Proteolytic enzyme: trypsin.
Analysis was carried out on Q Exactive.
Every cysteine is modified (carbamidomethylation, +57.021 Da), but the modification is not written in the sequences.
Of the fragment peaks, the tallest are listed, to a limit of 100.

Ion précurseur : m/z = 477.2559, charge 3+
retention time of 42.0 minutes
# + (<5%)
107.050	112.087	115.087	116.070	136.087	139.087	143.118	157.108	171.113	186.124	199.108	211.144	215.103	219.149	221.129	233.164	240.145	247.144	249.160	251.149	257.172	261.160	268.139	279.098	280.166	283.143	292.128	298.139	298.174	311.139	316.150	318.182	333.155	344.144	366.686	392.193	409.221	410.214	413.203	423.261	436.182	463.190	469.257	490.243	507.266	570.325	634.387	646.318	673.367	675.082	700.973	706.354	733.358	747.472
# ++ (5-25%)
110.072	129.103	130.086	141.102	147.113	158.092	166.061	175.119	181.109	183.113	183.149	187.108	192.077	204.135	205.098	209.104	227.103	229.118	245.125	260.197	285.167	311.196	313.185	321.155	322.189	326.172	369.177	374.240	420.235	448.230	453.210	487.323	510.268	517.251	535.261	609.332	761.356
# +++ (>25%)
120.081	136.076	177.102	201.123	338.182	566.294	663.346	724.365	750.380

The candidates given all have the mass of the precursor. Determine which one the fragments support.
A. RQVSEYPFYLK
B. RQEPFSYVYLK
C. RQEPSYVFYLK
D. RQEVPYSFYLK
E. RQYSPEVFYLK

RQYSPEVFYLK, candidate E.

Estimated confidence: near certain
Ion assignments: R-NH3 immonium = 112.087, F immonium = 120.081, y1-H2O = 129.103, y1-NH3 = 130.086, Y immonium = 136.076, y1 = 147.113, a2 = 257.172, y2 = 260.197, b4++ = 268.139, b2 = 285.167, a3 = 420.235, y3 = 423.261, b3 = 448.230, a4 = 507.266, b4-H2O = 517.251, b4 = 535.261, y4 = 570.325, a6 = 733.358, b6 = 761.356
Probably mixed in: GFSPLDYR/2 at m/z 477.74, with y1 = 175.119, b2 = 205.098, b3 = 292.128, y2 = 338.182, y3 = 453.210, y4 = 566.294, y5 = 663.346, y6 = 750.380